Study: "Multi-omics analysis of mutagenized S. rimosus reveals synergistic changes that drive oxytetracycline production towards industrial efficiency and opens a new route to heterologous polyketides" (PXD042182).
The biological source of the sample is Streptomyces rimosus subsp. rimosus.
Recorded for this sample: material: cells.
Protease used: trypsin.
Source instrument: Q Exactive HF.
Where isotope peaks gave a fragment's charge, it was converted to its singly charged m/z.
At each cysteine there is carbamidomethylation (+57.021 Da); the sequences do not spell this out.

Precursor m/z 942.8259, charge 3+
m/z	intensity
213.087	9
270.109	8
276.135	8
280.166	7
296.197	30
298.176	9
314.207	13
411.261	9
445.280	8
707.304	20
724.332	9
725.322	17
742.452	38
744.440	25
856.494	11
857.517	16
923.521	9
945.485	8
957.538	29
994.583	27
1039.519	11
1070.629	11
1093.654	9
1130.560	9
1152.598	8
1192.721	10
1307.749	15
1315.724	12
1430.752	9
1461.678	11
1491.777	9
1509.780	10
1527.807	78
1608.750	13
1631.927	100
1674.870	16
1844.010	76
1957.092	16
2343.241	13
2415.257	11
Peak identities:
  270.109 int. PDG
  280.166 int. TVP-H2O
  296.197 int. TVL-H2O
  298.176 int. TVP
  314.207 int. TVL
  411.261 int. PTVL
  445.280 y4
  724.332 b8-H2O
  725.322 b8-NH3
  742.452 y7
  856.494 y8
  957.538 y9
  1039.519 b11
  1070.629 y10
  1152.598 b12
  1315.724 y13
  1430.752 y14
  1509.780 y15-H2O
  1527.807 y15
  1674.870 y16
Leading candidate: ANGGNQTVPTVLFPDGSTLTNPSLAQVK
Assignment confidence: 90%
Formula: C123H200N34O42
Mass error: -0.0 ppm
Matched intensity: 45%
Backbone bonds with an ion: 10 of 27
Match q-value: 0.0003
From protein: Glutaredoxin (SRIMR7_13580, A0ABY3Z0S8)
Neutral mass: 2825.456 Da
Order taken from the database: A1-V11, G16-T18, P22-L24, A25-K28